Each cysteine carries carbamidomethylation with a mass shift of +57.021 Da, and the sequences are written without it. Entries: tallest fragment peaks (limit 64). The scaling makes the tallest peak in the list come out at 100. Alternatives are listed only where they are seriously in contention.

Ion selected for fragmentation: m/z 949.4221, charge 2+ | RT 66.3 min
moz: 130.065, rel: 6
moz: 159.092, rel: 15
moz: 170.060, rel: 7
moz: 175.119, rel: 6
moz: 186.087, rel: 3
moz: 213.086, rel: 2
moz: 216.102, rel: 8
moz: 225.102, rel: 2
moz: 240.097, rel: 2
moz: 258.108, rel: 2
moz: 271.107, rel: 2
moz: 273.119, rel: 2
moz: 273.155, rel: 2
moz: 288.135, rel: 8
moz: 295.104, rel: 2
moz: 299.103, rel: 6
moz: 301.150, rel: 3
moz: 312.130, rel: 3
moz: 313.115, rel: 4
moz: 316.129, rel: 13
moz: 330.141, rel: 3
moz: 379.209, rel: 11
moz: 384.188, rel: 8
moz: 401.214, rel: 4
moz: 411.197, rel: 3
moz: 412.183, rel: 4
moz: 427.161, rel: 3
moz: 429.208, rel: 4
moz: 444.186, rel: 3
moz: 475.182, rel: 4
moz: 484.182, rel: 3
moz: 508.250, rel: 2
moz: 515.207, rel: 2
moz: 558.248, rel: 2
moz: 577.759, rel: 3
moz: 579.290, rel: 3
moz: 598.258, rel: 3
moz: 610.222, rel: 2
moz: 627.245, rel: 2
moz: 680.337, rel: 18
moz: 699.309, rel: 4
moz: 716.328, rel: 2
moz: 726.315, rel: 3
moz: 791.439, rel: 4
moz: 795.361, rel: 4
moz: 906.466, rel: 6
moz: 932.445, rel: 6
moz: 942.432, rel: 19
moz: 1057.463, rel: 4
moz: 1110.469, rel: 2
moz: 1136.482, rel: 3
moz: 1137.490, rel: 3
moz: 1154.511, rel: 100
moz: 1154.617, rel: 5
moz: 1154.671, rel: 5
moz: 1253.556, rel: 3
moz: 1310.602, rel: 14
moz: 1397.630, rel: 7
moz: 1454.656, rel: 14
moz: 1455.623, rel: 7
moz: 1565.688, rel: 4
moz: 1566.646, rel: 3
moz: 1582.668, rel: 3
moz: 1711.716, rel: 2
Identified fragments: 175.119 (y1), 379.209 (y3), 508.250 (y4), 579.290 (y5), 680.337 (y6), 795.361 (y7), 942.432 (y8), 1057.463 (y9), 1154.511 (y10), 577.759 (y10 2+), 1310.602 (y12), 1397.630 (y13), 1454.656 (y14), 316.129 (b2), 444.186 (b3), 1137.490 (y10-NH3), 1565.688 (y15-NH3), 427.161 (b3-NH3), 484.182 (b4-NH3), 726.315 (b7-H2O), 288.135 (a2), 186.087 (internal-QG), 213.086 (internal-PD), 240.097 (internal-EQ-H2O), 258.108 (internal-EQ), 273.119 (internal-QGS), 301.150 (internal-GSGV), 330.141 (internal-QGSG), 475.182 (internal-PDFD), 159.092 (imm. W)
Best hit: WEQGSGVPDFDTAEGFR 99%
Mods: none | Molecular formula: C84H116N22O29 | Matched intensity: 68% | Bonds covered: 13 of 16 | Source protein: 2'-5'-oligoadenylate synthase 2 (OAS2, P29728) | Protein positions: 577-593 | Taxon: Homo sapiens | Precursor neutral mass: 1896.830 Da | Order not shown by the fragments: W1-E2, G6-V7, G15-F16

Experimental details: The sample originates from Homo sapiens. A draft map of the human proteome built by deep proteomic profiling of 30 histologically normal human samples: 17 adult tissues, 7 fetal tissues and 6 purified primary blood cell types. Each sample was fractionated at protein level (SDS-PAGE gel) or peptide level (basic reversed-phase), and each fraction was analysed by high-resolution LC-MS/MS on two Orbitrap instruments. Experimental condition: clinical group: histologically normal; time: adult; material: B cells; extract: basic reversed-phase peptide fractionation; method: basic reversed-phase fractionation, LTQ Orbitrap Elite; fraction: 06. The fragmentation method was HCD.